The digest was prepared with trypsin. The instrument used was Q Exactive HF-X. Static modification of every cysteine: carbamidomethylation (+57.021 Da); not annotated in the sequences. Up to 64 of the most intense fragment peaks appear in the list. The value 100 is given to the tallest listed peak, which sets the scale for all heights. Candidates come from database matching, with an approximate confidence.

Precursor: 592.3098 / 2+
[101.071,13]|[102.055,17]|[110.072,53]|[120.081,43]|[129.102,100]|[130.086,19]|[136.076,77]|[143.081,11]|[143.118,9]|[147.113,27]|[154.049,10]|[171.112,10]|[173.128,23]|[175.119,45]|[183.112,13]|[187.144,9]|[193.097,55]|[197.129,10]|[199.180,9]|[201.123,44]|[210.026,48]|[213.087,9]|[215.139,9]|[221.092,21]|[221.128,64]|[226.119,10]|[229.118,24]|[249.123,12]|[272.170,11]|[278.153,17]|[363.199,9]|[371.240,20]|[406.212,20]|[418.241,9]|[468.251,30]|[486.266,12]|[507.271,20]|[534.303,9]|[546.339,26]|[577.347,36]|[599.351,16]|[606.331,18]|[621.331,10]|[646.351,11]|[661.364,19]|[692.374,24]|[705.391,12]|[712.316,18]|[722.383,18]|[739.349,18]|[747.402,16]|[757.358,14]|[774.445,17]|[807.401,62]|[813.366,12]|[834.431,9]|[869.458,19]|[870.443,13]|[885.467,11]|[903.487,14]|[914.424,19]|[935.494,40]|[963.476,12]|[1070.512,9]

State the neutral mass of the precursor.
1182.605 Da, the result of (m/z minus 1.00728) times 2.

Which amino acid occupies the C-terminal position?
That is arginine (R).

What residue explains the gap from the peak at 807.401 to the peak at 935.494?
The gap is 128.093, which matches lysine (K), residue mass 128.095.

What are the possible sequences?
1. TFKDDFGVVR 99%

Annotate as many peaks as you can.
y1 175.119
y5 577.347
y6 692.374
y7 807.401
y8 935.494
y8^2 468.251
b2 249.123
a2 221.128
immonium F 120.081
Likely co-fragmented peptide: HQGALYSLELDGSVRK (3+, m/z 591.65): y1 147.113, b5 507.271, y5 546.339, y6 661.364, y7 774.445, b8 870.443, y8 903.487